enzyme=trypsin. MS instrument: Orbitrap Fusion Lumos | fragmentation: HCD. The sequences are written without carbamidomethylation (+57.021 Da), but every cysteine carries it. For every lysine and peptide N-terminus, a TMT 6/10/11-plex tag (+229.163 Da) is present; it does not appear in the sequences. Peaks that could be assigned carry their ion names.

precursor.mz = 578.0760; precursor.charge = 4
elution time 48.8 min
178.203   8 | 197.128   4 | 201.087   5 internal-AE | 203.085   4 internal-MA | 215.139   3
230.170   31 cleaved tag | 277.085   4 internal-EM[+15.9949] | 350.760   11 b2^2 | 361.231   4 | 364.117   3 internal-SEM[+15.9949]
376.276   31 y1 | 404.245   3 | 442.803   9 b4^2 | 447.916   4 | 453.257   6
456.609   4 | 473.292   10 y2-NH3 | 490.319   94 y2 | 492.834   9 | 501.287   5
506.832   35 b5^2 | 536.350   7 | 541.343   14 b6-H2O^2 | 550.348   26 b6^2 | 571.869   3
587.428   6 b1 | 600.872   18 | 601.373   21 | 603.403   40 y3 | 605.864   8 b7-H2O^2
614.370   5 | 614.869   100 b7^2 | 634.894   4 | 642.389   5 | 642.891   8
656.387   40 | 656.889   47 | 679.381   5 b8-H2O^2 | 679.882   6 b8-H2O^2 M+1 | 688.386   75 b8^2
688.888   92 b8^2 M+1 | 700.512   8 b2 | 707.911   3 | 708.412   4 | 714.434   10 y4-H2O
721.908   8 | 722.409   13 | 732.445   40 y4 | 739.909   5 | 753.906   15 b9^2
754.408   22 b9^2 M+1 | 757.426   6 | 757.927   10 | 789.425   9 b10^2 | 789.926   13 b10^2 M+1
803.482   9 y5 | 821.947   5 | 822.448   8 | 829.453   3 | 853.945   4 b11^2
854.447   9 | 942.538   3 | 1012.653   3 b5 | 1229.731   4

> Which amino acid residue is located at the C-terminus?
Lysine (K).

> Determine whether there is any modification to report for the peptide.
Yes, this peptide has oxidation on M8.

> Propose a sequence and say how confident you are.
KLPSQSEM[+15.9949]MAEINK
Estimated confidence: 98%